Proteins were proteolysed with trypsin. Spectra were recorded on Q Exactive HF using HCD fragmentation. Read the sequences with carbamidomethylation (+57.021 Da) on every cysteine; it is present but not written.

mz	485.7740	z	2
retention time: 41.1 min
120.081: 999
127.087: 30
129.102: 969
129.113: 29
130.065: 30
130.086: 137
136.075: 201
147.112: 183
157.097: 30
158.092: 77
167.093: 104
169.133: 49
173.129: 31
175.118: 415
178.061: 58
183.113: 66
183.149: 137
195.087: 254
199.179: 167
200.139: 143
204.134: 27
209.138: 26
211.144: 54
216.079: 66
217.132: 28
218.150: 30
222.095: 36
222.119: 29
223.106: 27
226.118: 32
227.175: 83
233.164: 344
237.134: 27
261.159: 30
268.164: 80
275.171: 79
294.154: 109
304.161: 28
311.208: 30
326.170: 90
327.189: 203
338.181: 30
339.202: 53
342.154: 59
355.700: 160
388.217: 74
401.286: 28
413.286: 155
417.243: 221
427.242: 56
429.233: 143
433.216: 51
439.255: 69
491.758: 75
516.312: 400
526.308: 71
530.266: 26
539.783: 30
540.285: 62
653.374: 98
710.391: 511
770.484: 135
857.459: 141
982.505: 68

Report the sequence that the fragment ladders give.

The precursor's neutral mass is 969.533 Da, given m/z 485.7740 and charge 2+.

y ions: C-terminus first, starting mass water plus a proton (19.018):
y1 175.118: +156.100 = R
y2 304.161: +129.043 = E
y3 417.243: +113.082 = L/I
y4 516.312: +99.069 = V
y5 653.374: +137.062 = H
y6 710.391: +57.017 = G
y7 857.459: +147.068 = F
How far from the last y ion to MH+? 113.08 = L/I

Peptide matched to the spectrum: LFGHVLER, computed mass 969.540 Da. The steps do not tell L from I, so the letters chosen there are not shown by the ladders.

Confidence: 99%
Interpreted peaks: 120.081 (imm F), 129.113 (imm R), 158.092 (y1-17), 167.093 (GH-28 internal), 175.118 (y1), 195.087 (GH internal), 209.138 (HV-28 internal), 233.164 (a2), 237.134 (HV internal), 261.159 (b2), 294.154 (GHV internal), 304.161 (y2), 327.189 (y5(2+)), 342.154 (FGH internal), 355.700 (y6(2+)), 417.243 (y3), 429.233 (y7(2+)), 516.312 (y4), 653.374 (y5), 710.391 (y6), 857.459 (y7)